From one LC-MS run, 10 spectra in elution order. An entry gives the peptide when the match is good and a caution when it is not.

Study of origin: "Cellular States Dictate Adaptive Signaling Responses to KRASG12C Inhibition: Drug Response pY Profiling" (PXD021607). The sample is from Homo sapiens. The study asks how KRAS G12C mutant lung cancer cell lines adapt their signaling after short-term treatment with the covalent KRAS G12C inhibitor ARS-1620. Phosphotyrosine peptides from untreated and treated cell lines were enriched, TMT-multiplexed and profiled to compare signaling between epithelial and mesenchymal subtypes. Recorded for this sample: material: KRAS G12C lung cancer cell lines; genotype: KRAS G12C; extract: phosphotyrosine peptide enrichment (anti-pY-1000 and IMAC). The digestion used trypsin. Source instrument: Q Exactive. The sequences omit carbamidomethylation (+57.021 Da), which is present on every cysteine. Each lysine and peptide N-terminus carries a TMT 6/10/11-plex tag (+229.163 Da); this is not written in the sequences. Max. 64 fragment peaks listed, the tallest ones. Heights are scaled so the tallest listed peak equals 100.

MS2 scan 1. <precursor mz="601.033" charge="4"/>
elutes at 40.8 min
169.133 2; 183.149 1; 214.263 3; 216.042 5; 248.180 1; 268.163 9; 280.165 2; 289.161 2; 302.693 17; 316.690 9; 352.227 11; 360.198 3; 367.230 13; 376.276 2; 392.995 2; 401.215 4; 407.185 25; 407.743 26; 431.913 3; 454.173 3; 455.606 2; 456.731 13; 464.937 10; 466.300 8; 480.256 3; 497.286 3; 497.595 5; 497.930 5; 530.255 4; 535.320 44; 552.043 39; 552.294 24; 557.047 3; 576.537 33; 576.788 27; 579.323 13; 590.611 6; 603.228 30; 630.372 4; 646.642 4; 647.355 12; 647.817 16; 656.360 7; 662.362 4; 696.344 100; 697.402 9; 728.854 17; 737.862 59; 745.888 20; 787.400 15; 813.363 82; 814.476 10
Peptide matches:
1. HVS(ph)PVT(ph)PPREVPIY(ph)ANR: 0.99
Modified residues: phosphorylation on S3, phosphorylation on T6 and phosphorylation on Y14
Matched intensity: 69%
Observed mass: 2400.103 Da
Residues whose order the peaks leave open: S3-T6, P8-V11, P12-I13, N16-R17
Peaks accounted for: 216.042 [Imm-Y(ph)]; 268.163 [b3-H3PO4++]; 289.161 [y2+]; 316.690 [b4-H3PO4++]; 360.198 [y3+]; 367.230 [b1+]; 407.185 [y6++]; 454.173 [internal PIY(ph)]; 456.731 [b6-H3PO4++]; 466.300 [b2+]; 480.256 [internal PPRE]; 530.255 [b11+++]; 535.320 [b3-H3PO4+]; 576.537 [parent-H3PO4++++]; 576.788 [parent-H3PO4++++ isotope]; 579.323 [internal PPREV]; 603.228 [y4+]; 647.817 [y10++]; 696.344 [y11++]; 737.862 [y12-H3PO4++]; 745.888 [b11-H3PO4++]; 787.400 [y13-H3PO4++]; 813.363 [y6+]

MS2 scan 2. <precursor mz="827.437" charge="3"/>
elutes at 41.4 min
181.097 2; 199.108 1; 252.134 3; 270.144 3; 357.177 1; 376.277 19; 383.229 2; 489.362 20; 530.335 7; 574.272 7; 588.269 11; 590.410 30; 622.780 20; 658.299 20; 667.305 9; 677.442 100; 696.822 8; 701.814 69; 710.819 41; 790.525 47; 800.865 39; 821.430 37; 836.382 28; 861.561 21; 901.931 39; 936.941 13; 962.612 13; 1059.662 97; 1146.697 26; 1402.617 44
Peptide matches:
1. SGRDY(ph)STVSASPTALSTLK isolated at M+1: 0.95
Modified residues: phosphorylation on Y5
Matched intensity: 97%
Observed mass: 2479.289 Da (M+1 peak)
Residues whose order the peaks leave open: S1-V8, S9-A10
Peaks accounted for: 181.097 [internal PT-H2O]; 199.108 [internal PT]; 252.134 [internal PTA-H2O]; 270.144 [internal PTA]; 357.177 [internal ASPT]; 376.277 [y1+]; 383.229 [internal PTAL]; 489.362 [y2+]; 588.269 [b8++]; 590.410 [y3+]; 622.780 [b9-H2O++]; 658.299 [b10-H2O++]; 667.305 [b10++]; 677.442 [y4+]; 701.814 [b11-H2O++]; 710.819 [b11++]; 790.525 [y5+]; 800.865 [b13-H2O++]; 821.430 [parent-NH3+++]; 836.382 [b14-H2O++]; 861.561 [y6+]; 901.931 [b15++]; 936.941 [b16-NH3++]; 962.612 [y7+]; 1059.662 [y8+]; 1146.697 [y9+]; 1402.617 [b11-H2O+]

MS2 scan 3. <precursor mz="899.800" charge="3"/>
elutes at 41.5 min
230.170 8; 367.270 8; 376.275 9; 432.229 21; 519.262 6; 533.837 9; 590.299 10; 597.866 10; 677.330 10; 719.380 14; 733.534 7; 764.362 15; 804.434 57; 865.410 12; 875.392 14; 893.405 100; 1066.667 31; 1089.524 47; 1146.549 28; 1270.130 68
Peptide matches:
1. SDSASSEPVGIY(ph)QGFEKK isolated at M+1: 0.99
Modified residues: phosphorylation on Y12
Matched intensity: 86%
Observed mass: 2696.378 Da (M+1 peak)
Residues whose order the peaks leave open: S1-D2, P8-V9, G14-E16
Peaks accounted for: 230.170 [intact tag]; 367.270 [y2++]; 376.275 [y1+]; 432.229 [b2+]; 519.262 [b3+]; 533.837 [y5++]; 590.299 [b4+]; 597.866 [y6++]; 677.330 [b5+]; 719.380 [y7++]; 733.534 [y2+]; 764.362 [b6+]; 804.434 [y9++]; 865.410 [a7+]; 875.392 [b7-H2O+]; 893.405 [b7+]; 1066.667 [y5+]; 1089.524 [b9+]; 1146.549 [b10+]

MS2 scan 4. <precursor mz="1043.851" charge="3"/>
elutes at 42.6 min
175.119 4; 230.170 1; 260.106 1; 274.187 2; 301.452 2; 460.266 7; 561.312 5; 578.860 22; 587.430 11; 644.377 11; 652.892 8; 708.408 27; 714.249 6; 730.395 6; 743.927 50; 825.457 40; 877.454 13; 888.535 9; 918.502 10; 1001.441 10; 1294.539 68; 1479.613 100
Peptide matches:
1. KPSVSAQMQAYGQSSY(ph)STQTWVR isolated at M+1: 0.95
Modified residues: phosphorylation on Y16
Matched intensity: 88%
Observed mass: 3128.531 Da (M+1 peak)
Residues whose order the peaks leave open: P2-Q7, G12-Q13, S14-Y16, S17-Q19
Peaks accounted for: 175.119 [y1+]; 230.170 [intact tag]; 260.106 [internal QM]; 274.187 [y2+]; 460.266 [y3+]; 561.312 [y4+]; 578.860 [b7++]; 587.430 [b1+]; 644.377 [b8++]; 708.408 [b9++]; 743.927 [b10++]; 825.457 [b11++]; 877.454 [y7+]; 1294.539 [y10+]; 1479.613 [y12+]

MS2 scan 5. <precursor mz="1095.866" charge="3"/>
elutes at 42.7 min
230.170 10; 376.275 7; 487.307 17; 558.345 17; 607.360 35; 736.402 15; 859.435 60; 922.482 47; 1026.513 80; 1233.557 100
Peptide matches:
1. TGVAGEDMQDNSGTY(ph)GKIWEGSSK isolated at M+1: 0.40
2. TGVAGEDMQDNS(ph)GTYGKIWEGSSK isolated at M+1: 0.30
3. TGVAGEDMQDNSGT(ph)YGKIWEGSSK isolated at M+1: 0.15
Observed mass: 3284.576 Da (M+1 peak)
Peaks accounted for, taking the likeliest candidate: 230.170 [intact tag]; 376.275 [y1+]; 487.307 [b3+]; 558.345 [b4+]; 607.360 [y4+]; 736.402 [y5+]; 859.435 [b7+]; 922.482 [y6+]; 1026.513 [y14++]; 1233.557 [b10+]

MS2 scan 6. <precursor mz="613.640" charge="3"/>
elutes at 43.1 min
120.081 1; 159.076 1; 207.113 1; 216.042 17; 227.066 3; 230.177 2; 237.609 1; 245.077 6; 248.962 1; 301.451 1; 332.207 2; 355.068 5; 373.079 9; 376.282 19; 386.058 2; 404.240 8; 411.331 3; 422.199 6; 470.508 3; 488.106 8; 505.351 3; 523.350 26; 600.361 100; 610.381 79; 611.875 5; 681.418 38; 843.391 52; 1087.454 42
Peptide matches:
1. SSPVY(ph)EDAASFK: 0.99
Modified residues: phosphorylation on Y5
Matched intensity: 88%
Observed mass: 1837.898 Da
Residues whose order the peaks leave open: S1-S2, P3-V4, E6-D7
Peaks accounted for: 120.081 [Imm-F]; 159.076 [internal AS]; 216.042 [Imm-Y(ph)]; 227.066 [internal ED-H2O]; 245.077 [internal ED]; 332.207 [y4-H2O++]; 376.282 [y1+]; 404.240 [b2+]; 523.350 [y2+]; 600.361 [b4+]; 610.381 [y3+]; 681.418 [y4+]; 843.391 [b5+]; 1087.454 [b7+]

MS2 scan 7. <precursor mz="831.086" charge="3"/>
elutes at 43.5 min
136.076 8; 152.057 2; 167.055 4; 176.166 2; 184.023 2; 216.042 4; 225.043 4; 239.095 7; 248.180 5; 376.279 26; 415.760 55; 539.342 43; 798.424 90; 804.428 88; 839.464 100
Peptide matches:
1. QKDGTSFGEY(ph)GGWYK isolated at M+1: 0.60
2. QKDGTS(ph)FGEYGGWYK isolated at M+1: 0.15
3. QKDGT(ph)SFGEYGGWYK isolated at M+1: 0.10
Observed mass: 2490.236 Da (M+1 peak)
Peaks accounted for, taking the likeliest candidate: 136.076 [Imm-Y]; 216.042 [Imm-Y(ph)]; 376.279 [y1+]; 415.760 [b3++]; 539.342 [y2+]; 839.464 [y5+]

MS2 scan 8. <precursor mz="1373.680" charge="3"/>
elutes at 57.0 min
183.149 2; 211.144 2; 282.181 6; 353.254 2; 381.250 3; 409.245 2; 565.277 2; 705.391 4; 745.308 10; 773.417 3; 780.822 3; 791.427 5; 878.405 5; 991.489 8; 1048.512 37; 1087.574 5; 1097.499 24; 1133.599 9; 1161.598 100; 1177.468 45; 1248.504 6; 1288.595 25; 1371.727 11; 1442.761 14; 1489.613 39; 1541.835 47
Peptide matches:
1. ENSGSSSIGIPIAVPTPSPPTIGPAAPGSAPGSQY(ph)GTMTR isolated at M+2: 0.90
Modified residues: phosphorylation on Y35
Matched intensity: 96%
Observed mass: 4118.018 Da (M+2 peak)
Residues whose order the peaks leave open: E1-S7, P11-I12, P15-S18, P19-A25, P27-S29, P31-Y35, G36-R40
Peaks accounted for: 183.149 [internal IP-CO]; 211.144 [internal IP]; 282.181 [internal PIA]; 381.250 [internal IGIP]; 409.245 [internal PPTI]; 565.277 [y5+]; 745.308 [y14++]; 780.822 [y15++]; 878.405 [b7+]; 991.489 [b8+]; 1048.512 [b9+]; 1097.499 [y22++]; 1133.599 [a10+]; 1161.598 [b10+]; 1177.468 [y10+]; 1248.504 [y11+]; 1288.595 [y26++]; 1371.727 [b12+]; 1442.761 [b13+]; 1489.613 [y14+]; 1541.835 [b14+]

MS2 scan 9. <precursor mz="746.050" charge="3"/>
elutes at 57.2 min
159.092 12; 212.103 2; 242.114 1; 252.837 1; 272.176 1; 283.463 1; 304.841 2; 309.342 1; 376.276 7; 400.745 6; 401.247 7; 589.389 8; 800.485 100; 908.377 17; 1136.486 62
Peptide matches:
1. NSSY(ph)FVEWIPNNVK isolated at M+1: 0.90
Modified residues: phosphorylation on Y4
Matched intensity: 96%
Observed mass: 2235.128 Da (M+1 peak)
Residues whose order the peaks leave open: N1-F5, V6-E7, W8-I9, P10-N11, N12-V13
Peaks accounted for: 159.092 [Imm-W]; 212.103 [internal PN]; 376.276 [y1+]; 400.745 [y5++]; 401.247 [y5++ isotope]; 589.389 [y3+]; 800.485 [y5+]; 908.377 [b5+]; 1136.486 [b7+]

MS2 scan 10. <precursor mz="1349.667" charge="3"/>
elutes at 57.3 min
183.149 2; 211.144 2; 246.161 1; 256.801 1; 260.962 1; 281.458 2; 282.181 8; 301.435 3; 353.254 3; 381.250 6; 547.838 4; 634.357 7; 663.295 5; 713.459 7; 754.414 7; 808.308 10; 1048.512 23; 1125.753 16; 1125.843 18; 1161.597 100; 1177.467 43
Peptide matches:
1. ENSGSSSIGIPIAVPTPSPPTIGPAPGSAPGSQY(ph)GTMTR isolated at M+1: 0.55
Observed mass: 4045.979 Da (M+1 peak)
Peaks accounted for: 183.149 [internal IP-CO]; 211.144 [internal IP]; 282.181 [internal PIA]; 381.250 [internal IGIP]; 808.308 [y6+]; 1048.512 [b9+]; 1161.597 [b10+]; 1177.467 [y10+]